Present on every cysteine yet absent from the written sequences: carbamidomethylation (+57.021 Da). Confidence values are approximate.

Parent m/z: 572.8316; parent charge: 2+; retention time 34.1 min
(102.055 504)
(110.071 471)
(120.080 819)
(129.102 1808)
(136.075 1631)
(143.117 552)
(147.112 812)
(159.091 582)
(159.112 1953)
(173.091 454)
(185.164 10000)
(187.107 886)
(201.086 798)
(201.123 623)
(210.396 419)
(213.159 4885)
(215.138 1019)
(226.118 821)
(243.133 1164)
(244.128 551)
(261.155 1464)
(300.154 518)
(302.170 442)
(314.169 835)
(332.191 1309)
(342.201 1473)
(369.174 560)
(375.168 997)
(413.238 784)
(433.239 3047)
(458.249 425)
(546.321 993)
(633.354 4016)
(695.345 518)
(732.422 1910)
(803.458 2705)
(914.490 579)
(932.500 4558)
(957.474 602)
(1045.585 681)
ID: VLEAVSITANK (confidence 0.99)
Mods: none
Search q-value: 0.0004
Protein match: Serine hydroxymethyltransferase (LOC116295461, A0A6P8HUZ8)
Precursor neutral mass: 1143.649 Da
Peak assignments: 102.055 is E immonium, 129.102 is y1-H2O, 147.112 is y1, 159.112 is VS-CO internal, 173.091 is TA internal, 185.164 is a2, 187.107 is VS internal, 201.086 is EA internal, 201.123 is SI internal, 213.159 is b2, 215.138 is IT internal, 243.133 is LE internal, 244.128 is y2-NH3, 261.155 is y2, 300.154 is EAV internal, 302.170 is SIT internal, 314.169 is LEA internal, 332.191 is y3, 342.201 is b3, 413.238 is b4, 433.239 is y4, 546.321 is y5, 633.354 is y6, 732.422 is y7, 803.458 is y8, 914.490 is y9-H2O, 932.500 is y9, 1045.585 is y10

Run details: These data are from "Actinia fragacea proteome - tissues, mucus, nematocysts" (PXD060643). Biological source: Actinia fragacea. The digest was prepared with trypsin. Recorded with HCD fragmentation (instrument: Q Exactive HF).